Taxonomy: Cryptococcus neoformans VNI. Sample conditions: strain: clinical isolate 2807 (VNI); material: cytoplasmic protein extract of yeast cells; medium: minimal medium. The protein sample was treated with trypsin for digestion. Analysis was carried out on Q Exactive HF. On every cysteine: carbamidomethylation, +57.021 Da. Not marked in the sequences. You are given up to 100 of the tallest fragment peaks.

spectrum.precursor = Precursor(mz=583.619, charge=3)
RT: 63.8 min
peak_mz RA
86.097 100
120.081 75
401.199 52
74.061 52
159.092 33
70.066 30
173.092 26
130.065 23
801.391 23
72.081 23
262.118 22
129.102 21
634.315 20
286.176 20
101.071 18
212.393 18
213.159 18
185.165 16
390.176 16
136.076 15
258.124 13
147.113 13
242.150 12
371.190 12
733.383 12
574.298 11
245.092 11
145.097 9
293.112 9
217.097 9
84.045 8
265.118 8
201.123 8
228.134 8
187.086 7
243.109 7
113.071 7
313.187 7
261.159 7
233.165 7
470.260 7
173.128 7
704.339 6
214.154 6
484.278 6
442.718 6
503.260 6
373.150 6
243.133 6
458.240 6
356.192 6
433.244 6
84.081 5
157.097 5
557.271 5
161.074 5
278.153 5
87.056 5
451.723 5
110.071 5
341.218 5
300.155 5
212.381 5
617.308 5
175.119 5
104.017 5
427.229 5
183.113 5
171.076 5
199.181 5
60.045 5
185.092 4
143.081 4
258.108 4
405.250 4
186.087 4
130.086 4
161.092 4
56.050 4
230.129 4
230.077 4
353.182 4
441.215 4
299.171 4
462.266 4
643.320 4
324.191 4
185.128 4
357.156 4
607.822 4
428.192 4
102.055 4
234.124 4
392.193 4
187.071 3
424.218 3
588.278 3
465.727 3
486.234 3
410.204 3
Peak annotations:
y1+ +K	147.113
y1++	74.061
y2+ +M	278.153
y5+ +TTH	617.308
y6+ +S	704.339
y7+ +P	801.391
y7++	401.199
y8++ +T	451.723
y10++ +WS	588.278
b2+ +FN	262.118
b3+ +Q	390.176
b4+ +L	503.260
b5+ +A	574.298
y1-H2O+	129.102
y1-NH3+	130.086
y5-H2O++	300.155
y7-H2O++	392.193
y8-H2O++	442.718
b2-NH3+	245.092
b3-NH3+	373.150
b4-NH3+	486.234
b5-NH3+	557.271
a2+	234.124
int(PS-CO)	157.097
int(PS)	185.092
int(LA)	185.128
int(QL-CO)	214.154
int(AW-CO)	230.129
int(QL)	242.150
int(NQ)	243.109
int(AW)	258.124
int(QLA)	313.187
int(NQL)	356.192
int(NQLA)	427.229
int(LAWS)	458.240
Imm-S	60.045
Imm-P	70.066
Imm-Q-NH3	84.045
Imm-K-NH3	84.081
Imm-L/I	86.097
Imm-N	87.056
Imm-Q	101.071
Imm-H	110.071
Imm-F	120.081
Imm-W	159.092
Candidate: FNQLAWSTPSTTHMK
Reliability: very strong
Alternatives: none
Modified residues: none
Elemental formula: C78H117N21O23S
Calculated mass: 1747.8352 Da
Share of listed intensity explained: 60%
Bonds covered: 10 of 14
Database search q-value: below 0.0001
Protein: Protein transport protein SEC31 (CNAG_04803, J9VT51)
Protein positions: 75-89
Precursor neutral mass: 1747.835 Da